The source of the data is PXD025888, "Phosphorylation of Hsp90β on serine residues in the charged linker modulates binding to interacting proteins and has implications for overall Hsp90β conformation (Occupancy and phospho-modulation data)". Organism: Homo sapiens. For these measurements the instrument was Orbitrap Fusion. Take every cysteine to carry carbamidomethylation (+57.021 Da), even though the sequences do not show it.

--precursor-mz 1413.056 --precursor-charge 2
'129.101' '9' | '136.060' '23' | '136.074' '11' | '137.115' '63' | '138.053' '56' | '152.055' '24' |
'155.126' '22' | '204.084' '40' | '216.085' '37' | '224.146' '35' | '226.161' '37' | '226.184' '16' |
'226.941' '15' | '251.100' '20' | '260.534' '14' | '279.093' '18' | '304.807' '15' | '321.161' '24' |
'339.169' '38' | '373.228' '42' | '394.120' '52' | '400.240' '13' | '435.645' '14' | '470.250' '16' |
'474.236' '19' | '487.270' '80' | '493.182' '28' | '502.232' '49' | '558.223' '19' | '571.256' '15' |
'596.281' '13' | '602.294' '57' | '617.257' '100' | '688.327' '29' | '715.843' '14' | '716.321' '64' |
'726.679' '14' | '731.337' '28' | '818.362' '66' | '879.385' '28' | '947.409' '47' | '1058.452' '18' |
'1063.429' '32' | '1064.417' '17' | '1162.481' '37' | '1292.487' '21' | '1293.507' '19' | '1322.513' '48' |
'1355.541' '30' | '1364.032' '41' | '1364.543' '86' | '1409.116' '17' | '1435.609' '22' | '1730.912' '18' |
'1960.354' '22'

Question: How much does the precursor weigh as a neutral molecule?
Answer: Applying (m/z − 1.00728) × 2 yields 2824.097 Da.

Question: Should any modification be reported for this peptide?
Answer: Yes; a heavy SILAC label on K2, phosphorylation on S8 and a heavy SILAC label on K23.

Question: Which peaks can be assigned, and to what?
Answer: 155.126 is y(1), 226.161 is y(2), 373.228 is y(3), 487.270 is y(4), 602.294 is y(5), 731.337 is y(6), 818.362 is y(7), 947.409 is y(8), 1162.481 is y(10), 1322.513 is y(11), 1435.609 is y(12), 224.146 is b(2), 339.169 is b(3), 502.232 is b(4), 617.257 is b(5), 716.321 is b(6), 879.385 is b(7), 137.115 is y(1)-H2O, 470.250 is y(4)-NH3, 1058.452 is y(9)-NH3, 321.161 is b(3)-H2O, 1063.429 is b(9)-H3PO4, 1292.487 is b(11)-H3PO4, 474.236 is a(4), 688.327 is a(6), 1364.032 is precursor-H3PO4^2+, 251.100 is internal DY-CO, 279.093 is internal DY, 394.120 is internal DYD, 493.182 is internal DYDV, 136.074 is immonium Y, 1064.417 is b(9)-H3PO4 M+1, 1293.507 is b(11)-H3PO4 M+1, 1364.543 is precursor-H3PO4^2+ M+1

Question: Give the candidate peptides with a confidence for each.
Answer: SK(+8)DYDVYS(ph)DNDICSQESEDNFAK(+8), probability 99%

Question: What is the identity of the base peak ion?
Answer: m/z 617.257 is labelled b(5), which refers to the first 5 residues (SKDYD), charge 1+.

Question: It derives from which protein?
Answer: Zinc finger CCCH domain-containing protein 8 (ZC3H8, Q8N5P1), residues 70 to 92.

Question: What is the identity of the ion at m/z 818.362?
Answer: The peak at m/z 818.362 is assigned to y(7), which represents the last 7 residues (SEDNFAK), charge 1+.

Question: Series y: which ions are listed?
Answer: y1, y2, y3, y4, y5, y6, y7, y8, y10, y11 and y12.